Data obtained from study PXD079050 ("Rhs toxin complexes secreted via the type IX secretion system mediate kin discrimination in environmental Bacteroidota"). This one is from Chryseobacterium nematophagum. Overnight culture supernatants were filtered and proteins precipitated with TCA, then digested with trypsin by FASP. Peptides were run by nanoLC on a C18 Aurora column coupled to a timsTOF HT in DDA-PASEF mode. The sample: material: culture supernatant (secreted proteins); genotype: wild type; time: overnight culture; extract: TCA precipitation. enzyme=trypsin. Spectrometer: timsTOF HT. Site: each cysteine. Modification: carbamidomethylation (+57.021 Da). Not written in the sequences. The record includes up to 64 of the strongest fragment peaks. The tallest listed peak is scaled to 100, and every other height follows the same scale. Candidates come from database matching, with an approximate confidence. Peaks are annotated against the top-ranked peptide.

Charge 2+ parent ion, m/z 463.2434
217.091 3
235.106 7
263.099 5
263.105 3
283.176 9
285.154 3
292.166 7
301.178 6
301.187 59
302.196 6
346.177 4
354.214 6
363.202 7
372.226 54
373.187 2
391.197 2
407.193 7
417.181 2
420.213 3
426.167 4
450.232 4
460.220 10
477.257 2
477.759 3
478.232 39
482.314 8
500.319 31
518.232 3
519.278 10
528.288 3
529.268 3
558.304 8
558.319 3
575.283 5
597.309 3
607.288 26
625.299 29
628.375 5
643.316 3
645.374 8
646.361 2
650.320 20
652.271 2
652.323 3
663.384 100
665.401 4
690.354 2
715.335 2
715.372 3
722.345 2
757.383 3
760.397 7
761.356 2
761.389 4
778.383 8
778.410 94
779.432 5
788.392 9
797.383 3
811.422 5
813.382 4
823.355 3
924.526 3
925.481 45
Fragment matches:
y3 +PGK	301.187
y4 +A	372.226
y5 +K	500.319
y6 +Y	663.384
y7 +D	778.410
b2 +FD	263.105
b3 +Y	426.167
b5 +KA	625.299
b6 +P	722.345
y3-H2O	283.176
y4-H2O	354.214
y6-NH3	646.361
y7-H2O	760.397
y7-NH3	761.389
b5-H2O	607.288
b7-H2O	761.356
a2	235.106
parent	925.481
internal YK	292.166
internal YKA	363.202
internal DYK	407.193
internal DYKA	478.232
First choice: FDYKAPGK, 99%
Mods: none | Molecular formula: C44H64N10O12 | Calculated monoisotopic mass: 924.4705 Da | Matched intensity: 73% | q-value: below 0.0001 | Order not fixed by the main ion series: G7-K8